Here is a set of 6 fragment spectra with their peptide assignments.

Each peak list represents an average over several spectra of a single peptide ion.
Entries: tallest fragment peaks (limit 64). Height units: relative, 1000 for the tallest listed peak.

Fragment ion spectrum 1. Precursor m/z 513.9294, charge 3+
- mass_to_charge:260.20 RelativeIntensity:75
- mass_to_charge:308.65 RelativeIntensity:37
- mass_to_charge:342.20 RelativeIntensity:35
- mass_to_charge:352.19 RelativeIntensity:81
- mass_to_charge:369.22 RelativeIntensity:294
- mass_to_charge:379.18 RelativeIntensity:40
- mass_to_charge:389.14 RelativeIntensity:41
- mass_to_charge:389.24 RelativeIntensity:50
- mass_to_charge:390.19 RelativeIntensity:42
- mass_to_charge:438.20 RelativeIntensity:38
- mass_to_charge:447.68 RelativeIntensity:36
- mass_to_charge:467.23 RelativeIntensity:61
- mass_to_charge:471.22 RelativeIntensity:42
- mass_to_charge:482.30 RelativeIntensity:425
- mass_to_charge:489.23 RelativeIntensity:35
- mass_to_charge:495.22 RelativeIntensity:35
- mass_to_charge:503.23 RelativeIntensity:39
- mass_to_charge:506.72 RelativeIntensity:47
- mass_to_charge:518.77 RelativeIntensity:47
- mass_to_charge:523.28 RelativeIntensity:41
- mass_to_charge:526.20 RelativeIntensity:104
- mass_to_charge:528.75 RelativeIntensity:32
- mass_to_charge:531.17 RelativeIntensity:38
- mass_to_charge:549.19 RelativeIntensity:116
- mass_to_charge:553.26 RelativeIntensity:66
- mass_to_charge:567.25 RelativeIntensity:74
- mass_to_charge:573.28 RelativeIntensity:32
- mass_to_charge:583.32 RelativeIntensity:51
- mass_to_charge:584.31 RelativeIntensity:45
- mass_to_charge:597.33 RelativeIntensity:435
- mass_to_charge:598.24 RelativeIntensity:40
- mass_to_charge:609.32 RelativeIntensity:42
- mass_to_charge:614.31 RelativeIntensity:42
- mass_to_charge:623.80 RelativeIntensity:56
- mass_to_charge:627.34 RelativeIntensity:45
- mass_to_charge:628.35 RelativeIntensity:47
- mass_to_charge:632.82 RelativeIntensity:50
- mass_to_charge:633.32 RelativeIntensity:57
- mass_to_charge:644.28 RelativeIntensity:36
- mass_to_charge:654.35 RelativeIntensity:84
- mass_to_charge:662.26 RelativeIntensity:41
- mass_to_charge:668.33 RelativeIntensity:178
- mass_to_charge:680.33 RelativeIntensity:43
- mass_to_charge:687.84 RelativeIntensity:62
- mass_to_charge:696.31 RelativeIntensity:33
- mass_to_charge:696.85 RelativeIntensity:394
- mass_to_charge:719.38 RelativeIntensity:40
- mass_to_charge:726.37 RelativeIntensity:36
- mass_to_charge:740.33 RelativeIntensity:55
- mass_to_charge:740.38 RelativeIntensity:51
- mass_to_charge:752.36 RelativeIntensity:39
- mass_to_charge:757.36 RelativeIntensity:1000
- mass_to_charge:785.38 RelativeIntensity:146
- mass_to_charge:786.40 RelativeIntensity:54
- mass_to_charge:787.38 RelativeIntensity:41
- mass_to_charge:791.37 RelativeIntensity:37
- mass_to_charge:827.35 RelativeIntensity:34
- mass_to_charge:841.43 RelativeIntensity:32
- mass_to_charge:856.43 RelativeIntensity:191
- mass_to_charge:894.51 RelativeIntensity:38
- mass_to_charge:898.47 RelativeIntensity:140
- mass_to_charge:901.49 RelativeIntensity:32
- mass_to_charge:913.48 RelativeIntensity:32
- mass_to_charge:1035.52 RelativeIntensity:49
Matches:
* FGATQHIMAGHEIK [99%]
Matched peaks: 260.20 is y2, 389.24 is y3, 438.20 is int. ATQH, 567.25 is b11-H2O^2, 573.28 is y10-H2O^2, 583.32 is y5, 623.80 is y11-H2O^2, 632.82 is y11^2, 633.32 is y11^2 iso1, 654.35 is y6, 668.33 is y12^2, 687.84 is y13-H2O^2, 696.85 is y13^2, 785.38 is y7, 898.47 is y8, 1035.52 is y9

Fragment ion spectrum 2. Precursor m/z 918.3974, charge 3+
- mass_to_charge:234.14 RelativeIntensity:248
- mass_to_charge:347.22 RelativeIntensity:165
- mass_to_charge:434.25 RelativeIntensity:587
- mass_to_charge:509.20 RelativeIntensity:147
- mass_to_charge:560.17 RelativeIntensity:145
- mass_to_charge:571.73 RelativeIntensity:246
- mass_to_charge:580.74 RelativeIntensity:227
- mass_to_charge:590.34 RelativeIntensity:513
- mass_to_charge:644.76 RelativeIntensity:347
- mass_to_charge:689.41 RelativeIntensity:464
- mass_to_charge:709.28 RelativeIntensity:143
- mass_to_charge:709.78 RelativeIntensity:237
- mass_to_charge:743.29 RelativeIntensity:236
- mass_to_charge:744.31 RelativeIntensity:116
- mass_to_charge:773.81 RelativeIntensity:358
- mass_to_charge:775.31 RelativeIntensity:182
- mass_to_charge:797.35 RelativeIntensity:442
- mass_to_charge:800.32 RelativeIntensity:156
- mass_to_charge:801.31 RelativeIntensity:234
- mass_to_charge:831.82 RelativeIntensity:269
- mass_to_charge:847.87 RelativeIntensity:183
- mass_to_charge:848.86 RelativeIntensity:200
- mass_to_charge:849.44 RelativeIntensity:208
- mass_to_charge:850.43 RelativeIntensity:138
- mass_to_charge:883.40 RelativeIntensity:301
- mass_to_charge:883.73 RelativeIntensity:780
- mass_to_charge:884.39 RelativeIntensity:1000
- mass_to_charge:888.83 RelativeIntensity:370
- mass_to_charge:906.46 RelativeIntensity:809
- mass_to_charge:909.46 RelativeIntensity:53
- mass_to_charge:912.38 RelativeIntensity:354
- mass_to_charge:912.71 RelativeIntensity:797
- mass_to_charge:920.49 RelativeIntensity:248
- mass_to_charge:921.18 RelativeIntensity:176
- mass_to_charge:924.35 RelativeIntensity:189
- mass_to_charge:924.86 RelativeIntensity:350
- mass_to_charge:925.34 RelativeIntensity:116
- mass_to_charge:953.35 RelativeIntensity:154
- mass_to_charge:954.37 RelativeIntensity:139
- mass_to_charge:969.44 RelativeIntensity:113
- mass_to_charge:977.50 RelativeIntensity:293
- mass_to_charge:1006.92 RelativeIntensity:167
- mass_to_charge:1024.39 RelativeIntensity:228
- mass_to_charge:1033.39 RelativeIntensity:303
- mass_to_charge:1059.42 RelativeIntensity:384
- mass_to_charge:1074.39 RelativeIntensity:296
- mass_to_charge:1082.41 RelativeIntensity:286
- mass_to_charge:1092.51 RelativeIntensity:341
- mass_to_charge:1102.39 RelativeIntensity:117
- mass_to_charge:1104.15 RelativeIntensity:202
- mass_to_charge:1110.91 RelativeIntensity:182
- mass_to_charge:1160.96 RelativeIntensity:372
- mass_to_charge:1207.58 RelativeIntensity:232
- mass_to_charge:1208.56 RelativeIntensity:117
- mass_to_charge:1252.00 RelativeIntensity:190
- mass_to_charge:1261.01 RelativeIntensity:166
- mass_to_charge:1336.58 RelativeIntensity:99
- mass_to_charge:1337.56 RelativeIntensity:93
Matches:
* GAHDQSFGC(+57.02)VTQEEDDAGC(+57.02)VGVSLSK [99%]
Matched peaks: 234.14 is y2, 347.22 is y3, 434.25 is y4, 509.20 is b5, 571.73 is b11-H2O^2, 580.74 is b11^2, 590.34 is y6, 644.76 is b12^2, 689.41 is y7, 709.28 is b13^2, 709.78 is b13^2 iso1, 743.29 is b7, 773.81 is b14^2, 797.35 is y15^2, 800.32 is b8, 847.87 is y16^2, 849.44 is y8, 888.83 is b16^2, 906.46 is y9, 912.38 is precursor-H2O^3, 912.71 is precursor-NH3^3, 924.35 is b17^2, 924.86 is b17^2 iso1, 977.50 is y10, 1024.39 is b19-NH3^2, 1059.42 is b10, 1082.41 is b20^2, 1092.51 is y11, 1102.39 is b21-NH3^2, 1110.91 is b21^2, 1207.58 is y12, 1252.00 is b24-NH3^2, 1336.58 is y13

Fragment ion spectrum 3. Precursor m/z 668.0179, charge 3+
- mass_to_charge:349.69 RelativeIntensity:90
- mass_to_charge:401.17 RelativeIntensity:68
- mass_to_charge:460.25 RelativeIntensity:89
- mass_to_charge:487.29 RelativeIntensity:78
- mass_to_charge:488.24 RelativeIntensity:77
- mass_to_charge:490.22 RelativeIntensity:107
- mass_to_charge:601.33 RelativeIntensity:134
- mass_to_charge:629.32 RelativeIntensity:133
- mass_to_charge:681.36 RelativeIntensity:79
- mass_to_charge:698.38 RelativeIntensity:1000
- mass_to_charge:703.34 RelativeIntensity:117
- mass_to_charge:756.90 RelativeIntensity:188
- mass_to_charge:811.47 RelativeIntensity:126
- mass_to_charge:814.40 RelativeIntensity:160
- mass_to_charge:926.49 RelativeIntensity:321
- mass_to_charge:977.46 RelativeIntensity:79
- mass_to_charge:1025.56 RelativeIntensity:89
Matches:
* EAFAAPGLGYVDIPNAQIR [90%]
Matched peaks: 349.69 is y6^2, 401.17 is b4-H2O, 487.29 is y4, 488.24 is int. PGLGY, 490.22 is b5, 601.33 is y5, 681.36 is y6-NH3, 698.38 is y6, 756.90 is y14^2, 811.47 is y7, 814.40 is b9, 926.49 is y8, 977.46 is b10, 1025.56 is y9

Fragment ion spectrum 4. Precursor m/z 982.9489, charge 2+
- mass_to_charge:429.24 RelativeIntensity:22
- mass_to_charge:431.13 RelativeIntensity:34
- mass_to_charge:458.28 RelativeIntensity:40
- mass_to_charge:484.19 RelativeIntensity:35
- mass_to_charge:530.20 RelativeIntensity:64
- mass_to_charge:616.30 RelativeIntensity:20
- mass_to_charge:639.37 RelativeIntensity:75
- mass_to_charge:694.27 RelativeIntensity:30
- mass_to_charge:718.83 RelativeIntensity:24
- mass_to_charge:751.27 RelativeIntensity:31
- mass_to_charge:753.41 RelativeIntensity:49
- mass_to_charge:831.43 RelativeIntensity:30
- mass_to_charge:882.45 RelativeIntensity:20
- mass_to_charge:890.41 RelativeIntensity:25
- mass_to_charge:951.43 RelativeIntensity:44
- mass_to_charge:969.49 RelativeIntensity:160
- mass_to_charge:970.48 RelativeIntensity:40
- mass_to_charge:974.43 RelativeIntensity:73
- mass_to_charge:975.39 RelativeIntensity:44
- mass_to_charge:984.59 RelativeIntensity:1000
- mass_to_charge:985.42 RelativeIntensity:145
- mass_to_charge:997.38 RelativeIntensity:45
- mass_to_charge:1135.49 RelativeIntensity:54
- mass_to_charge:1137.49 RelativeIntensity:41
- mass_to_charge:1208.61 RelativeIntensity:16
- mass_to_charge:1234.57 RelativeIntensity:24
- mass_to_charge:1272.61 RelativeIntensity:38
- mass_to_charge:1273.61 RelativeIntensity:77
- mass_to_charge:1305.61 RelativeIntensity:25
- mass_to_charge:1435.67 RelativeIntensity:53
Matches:
* EGDEVYGM(+15.99)VSENPLQGPK [90%]
Matched peaks: 429.24 is y4, 431.13 is b4, 530.20 is b5, 639.37 is y6, 753.41 is y7, 882.45 is y8, 969.49 is y9, 970.48 is y9 iso1, 974.43 is precursor-NH3^2, 1208.61 is y12-CH4SO, 1272.61 is y12, 1435.67 is y13

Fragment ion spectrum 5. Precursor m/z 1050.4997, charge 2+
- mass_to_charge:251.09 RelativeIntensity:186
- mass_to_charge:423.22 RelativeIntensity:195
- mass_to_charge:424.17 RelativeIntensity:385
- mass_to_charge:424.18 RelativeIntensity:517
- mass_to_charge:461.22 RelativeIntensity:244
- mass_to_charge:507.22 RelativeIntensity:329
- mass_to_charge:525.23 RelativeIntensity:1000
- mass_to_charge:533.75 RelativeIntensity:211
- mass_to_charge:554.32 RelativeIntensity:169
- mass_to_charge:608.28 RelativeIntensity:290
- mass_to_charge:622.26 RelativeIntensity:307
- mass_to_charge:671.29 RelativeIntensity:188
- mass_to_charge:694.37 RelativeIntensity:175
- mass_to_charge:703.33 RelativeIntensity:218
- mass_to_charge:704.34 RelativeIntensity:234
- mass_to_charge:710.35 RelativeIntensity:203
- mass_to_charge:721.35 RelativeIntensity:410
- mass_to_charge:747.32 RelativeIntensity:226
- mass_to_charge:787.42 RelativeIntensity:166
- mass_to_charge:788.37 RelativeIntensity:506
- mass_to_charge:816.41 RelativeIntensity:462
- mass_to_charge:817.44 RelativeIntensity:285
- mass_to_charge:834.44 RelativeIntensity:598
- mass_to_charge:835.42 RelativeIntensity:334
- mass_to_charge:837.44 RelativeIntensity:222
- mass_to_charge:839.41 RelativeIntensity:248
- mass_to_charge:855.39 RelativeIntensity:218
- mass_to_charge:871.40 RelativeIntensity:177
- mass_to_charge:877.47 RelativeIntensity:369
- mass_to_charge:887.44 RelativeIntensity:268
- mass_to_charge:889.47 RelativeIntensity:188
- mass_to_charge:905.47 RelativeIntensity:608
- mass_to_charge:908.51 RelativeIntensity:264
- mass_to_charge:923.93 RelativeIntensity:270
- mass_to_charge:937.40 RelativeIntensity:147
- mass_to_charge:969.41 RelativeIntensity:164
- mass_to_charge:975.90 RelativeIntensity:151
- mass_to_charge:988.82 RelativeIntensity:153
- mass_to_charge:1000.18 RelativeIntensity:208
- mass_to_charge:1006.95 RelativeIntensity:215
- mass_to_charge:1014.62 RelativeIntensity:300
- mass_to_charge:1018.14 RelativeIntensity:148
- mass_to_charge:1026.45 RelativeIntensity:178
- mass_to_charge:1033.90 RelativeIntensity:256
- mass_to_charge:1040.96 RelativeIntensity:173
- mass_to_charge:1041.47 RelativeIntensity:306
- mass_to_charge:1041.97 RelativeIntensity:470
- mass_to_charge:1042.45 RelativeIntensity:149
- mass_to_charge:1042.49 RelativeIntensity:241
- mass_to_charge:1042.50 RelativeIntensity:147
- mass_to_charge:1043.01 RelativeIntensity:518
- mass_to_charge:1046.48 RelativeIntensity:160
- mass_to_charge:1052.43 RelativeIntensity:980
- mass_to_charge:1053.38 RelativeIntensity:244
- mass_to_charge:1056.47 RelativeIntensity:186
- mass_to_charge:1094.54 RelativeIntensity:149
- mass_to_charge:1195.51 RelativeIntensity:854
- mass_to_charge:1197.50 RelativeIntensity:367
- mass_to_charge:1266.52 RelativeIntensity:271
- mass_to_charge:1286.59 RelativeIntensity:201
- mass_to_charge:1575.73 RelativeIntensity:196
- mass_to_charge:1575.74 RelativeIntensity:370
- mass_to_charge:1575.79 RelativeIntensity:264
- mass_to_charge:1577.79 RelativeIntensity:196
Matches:
* EFFTPVLAPDESGVSEGYR [90%]
Matched peaks: 424.18 is b3, 507.22 is b4-H2O, 525.23 is b4, 622.26 is b5, 703.33 is b6-H2O, 710.35 is y6, 721.35 is b6, 788.37 is y15^2, 816.41 is b7-H2O, 834.44 is b7, 877.47 is a8, 887.44 is b8-H2O, 905.47 is b8, 1041.47 is precursor-H2O^2, 1041.97 is precursor-NH3^2, 1042.45 is precursor-NH3^2 iso1, 1195.51 is y11, 1266.52 is y12, 1575.79 is y15

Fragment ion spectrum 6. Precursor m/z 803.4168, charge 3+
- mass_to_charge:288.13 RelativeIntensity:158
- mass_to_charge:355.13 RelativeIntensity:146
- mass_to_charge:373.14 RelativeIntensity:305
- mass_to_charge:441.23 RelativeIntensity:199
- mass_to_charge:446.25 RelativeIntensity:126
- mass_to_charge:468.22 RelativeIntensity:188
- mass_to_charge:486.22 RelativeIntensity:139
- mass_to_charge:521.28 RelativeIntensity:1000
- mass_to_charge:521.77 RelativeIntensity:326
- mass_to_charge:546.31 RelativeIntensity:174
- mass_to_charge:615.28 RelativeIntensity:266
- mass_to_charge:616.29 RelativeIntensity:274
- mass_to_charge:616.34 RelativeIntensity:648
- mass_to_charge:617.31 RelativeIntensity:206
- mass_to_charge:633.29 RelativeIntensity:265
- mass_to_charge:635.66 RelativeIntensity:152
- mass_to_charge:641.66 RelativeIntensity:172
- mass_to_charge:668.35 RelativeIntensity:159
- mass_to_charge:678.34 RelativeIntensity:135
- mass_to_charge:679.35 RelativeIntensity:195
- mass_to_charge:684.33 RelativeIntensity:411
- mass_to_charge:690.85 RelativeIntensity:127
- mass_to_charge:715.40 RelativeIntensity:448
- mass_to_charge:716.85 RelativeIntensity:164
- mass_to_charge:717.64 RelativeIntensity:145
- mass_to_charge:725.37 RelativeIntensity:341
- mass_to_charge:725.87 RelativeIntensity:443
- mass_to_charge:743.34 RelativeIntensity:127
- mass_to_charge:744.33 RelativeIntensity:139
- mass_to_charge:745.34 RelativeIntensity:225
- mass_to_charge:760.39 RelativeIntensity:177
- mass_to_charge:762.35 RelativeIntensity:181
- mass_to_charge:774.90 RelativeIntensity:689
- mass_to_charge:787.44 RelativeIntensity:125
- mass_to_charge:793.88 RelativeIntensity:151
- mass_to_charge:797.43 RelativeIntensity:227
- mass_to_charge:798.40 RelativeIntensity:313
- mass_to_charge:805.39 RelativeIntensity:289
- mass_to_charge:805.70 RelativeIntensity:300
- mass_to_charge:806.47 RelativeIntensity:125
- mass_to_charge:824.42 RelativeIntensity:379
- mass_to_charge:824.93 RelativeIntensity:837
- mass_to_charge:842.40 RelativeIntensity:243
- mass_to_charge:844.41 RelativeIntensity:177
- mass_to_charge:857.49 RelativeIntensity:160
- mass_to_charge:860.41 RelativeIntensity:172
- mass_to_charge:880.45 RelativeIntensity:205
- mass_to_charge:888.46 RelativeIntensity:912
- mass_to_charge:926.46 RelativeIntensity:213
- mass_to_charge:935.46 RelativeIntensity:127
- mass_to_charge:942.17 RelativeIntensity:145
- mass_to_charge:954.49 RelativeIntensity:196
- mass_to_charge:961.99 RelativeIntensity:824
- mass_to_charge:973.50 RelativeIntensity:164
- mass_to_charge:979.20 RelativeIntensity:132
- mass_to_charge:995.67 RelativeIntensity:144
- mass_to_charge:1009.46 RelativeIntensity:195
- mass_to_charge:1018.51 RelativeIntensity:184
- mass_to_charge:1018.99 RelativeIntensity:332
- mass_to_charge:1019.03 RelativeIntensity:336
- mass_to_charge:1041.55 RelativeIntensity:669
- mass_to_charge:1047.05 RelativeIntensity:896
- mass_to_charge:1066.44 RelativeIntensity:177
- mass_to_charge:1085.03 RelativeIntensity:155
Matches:
* EWGLFQVVN(+0.98)HGVPSAAVAELQR [99%]
Matched peaks: 288.13 is a2, 355.13 is b3-H2O, 373.14 is b3, 468.22 is b4-H2O, 486.22 is b4, 521.28 is y10^2, 615.28 is b5-H2O, 616.34 is y5, 633.29 is b5, 679.35 is y19^3, 684.33 is b12^2, 715.40 is y6, 716.85 is y14-NH3^2, 725.37 is y14^2, 725.87 is y14^2 iso1, 743.34 is b6-H2O, 744.33 is b6-NH3, 760.39 is y21^3, 774.90 is y15^2, 824.42 is y16^2, 842.40 is b7-H2O, 857.49 is y8, 860.41 is b7, 888.46 is y17^2, 961.99 is y18^2, 1018.51 is y19^2, 1018.99 is y19^2 iso1, 1041.55 is y10, 1047.05 is y20^2

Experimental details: The sample under study is from Zea mays. Fragmentation used: CID.